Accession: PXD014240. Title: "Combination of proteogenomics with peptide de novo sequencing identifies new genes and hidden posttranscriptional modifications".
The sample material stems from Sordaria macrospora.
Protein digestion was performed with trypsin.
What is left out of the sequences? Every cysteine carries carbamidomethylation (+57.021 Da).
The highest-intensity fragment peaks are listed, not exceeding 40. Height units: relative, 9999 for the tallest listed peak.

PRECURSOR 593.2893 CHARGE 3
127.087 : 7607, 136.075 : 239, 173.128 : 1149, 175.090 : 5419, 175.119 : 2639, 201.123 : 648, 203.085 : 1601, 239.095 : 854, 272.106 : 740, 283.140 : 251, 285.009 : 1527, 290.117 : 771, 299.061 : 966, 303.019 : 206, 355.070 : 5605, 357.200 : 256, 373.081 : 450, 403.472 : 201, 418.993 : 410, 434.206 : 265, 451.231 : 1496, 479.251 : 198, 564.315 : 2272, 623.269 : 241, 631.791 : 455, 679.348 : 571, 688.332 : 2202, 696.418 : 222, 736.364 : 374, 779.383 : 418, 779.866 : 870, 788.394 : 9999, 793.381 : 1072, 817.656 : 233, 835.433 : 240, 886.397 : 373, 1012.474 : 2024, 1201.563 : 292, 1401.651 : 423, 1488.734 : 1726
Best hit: unknown
Observed mass: 1776.846 Da